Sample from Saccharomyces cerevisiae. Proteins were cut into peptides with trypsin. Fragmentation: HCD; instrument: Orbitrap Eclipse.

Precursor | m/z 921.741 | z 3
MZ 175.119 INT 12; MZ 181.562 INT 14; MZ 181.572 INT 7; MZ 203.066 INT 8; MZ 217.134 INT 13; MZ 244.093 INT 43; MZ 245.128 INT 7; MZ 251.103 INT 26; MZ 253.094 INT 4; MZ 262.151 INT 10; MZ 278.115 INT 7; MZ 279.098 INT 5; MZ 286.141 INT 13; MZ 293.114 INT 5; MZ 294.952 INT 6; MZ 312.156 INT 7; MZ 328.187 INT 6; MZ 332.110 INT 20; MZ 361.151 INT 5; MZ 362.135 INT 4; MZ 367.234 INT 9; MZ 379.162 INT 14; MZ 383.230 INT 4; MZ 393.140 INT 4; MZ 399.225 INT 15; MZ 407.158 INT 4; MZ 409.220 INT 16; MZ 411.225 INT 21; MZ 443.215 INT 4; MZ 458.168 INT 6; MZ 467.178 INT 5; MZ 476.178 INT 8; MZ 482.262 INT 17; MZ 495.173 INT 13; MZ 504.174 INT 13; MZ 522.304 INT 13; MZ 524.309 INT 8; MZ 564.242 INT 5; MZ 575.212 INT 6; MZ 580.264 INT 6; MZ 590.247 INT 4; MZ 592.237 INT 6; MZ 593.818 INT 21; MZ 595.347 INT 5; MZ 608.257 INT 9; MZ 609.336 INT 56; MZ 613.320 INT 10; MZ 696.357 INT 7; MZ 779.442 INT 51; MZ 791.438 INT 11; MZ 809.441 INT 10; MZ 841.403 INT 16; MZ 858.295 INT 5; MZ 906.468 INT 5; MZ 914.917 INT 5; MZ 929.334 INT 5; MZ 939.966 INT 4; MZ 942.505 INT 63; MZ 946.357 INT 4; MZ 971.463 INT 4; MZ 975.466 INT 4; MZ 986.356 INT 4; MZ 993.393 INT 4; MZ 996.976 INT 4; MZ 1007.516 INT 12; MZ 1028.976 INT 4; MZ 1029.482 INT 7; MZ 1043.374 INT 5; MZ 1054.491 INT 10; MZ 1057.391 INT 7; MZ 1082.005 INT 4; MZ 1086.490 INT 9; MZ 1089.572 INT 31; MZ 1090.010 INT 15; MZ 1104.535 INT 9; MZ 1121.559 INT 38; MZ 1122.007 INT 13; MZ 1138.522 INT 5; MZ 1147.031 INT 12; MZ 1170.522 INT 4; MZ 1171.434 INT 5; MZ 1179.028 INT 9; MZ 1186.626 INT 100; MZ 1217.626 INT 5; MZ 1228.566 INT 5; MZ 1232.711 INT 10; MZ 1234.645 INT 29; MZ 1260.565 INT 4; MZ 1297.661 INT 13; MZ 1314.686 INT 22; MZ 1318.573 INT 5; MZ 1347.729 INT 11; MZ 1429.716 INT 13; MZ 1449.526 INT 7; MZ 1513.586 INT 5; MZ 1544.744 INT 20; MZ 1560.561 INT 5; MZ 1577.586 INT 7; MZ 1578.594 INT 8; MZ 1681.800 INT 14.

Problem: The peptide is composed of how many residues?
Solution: 23 residues.

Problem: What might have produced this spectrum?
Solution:
  GADYNADDLM(+15.99)HDDQPFYK(+42.01)SLFSR [confident, 99%]

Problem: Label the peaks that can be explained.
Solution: 175.119: y1, 262.151: y2, 409.220: y3, 522.304: y4, 609.336: y5, 779.442: y6, 942.505: y7, 1089.572: y8, 1186.626: y9, 593.818: y9 2+, 1314.686: y10, 1429.716: y11, 1544.744: y12, 1681.800: y13, 841.403: y13 2+, 914.917: y14 2+, 971.463: y15 2+, 1028.976: y16 2+, 1086.490: y17 2+, 1122.007: y18 2+, 1179.028: y19 2+, 1260.565: y20 2+, 244.093: b3, 407.158: b4, 592.237: b6, 1449.526: b13, 1577.586: b14, 245.128: y2-NH3, 1297.661: y10-NH3, 996.976: y16-CH4SO 2+, 1054.491: y17-CH4SO 2+, 1090.010: y18-CH4SO 2+, 1147.031: y19-CH4SO 2+, 1170.522: y19-NH3 2+, 1228.566: y20-CH4SO 2+, 504.174: b5-NH3, 575.212: b6-NH3, 1513.586: b14-CH4SO, 1560.561: b14-NH3, 379.162: a4, 564.242: a6, 251.103: internal DY-CO, 253.094: internal HD, 278.115: internal YN, 279.098: internal DY, 393.140: internal DYN, 1029.482: y16 2+ iso1, 1578.594: b14 iso1

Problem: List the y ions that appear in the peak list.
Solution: y1, y2, y3, y4, y5, y6, y7, y8, y9, y10, y11, y12, y13, y14, y15, y16, y17, y18, y19 and y20.

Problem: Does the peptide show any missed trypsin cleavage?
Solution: None present.